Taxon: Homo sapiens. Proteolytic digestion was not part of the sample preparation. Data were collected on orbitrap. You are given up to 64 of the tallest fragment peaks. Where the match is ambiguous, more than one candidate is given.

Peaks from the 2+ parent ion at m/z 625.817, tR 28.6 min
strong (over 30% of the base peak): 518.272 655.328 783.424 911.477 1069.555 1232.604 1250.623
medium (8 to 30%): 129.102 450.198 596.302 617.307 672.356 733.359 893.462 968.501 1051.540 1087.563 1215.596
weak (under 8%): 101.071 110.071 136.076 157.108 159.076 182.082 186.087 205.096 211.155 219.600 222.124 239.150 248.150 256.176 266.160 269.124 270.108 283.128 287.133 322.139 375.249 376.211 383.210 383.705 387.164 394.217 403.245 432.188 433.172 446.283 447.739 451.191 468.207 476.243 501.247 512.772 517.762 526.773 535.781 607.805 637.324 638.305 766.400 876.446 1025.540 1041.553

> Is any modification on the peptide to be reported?
No, nothing to report.

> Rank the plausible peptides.
RVFDHKQGTY
Conf.: 99%
Lower-ranked matches: none found

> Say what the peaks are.
101.071 = immonium Q | 110.071 = immonium H | 136.076 = immonium Y | 159.076 = internal GT | 182.082 = y1 | 186.087 = internal QG | 239.150 = b2-NH3 | 256.176 = b2 | 266.160 = internal HK | 269.124 = internal QGT-H2O | 283.128 = y2 | 287.133 = internal QGT | 322.139 = y3-H2O | 375.249 = a3 | 383.210 = b6-H2O^2 | 383.705 = b6-NH3^2 | 394.217 = internal HKQ | 403.245 = b3 | 450.198 = y4-H2O | 468.207 = y4 | 476.243 = b8-NH3^2 | 501.247 = b4-NH3 | 518.272 = b4 | 526.773 = b9-NH3^2 | 596.302 = y5 | 617.307 = p-NH3^2 | 637.324 = b5-H2O | 638.305 = b5-NH3 | 655.328 = b5 | 733.359 = y6 | 766.400 = b6-NH3 | 783.424 = b6 | 893.462 = b7-H2O | 911.477 = b7 | 968.501 = b8 | 1041.553 = a9 | 1051.540 = b9-H2O | 1069.555 = b9 | 1250.623 = p

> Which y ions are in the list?
y1, y2, y4, y5 and y6.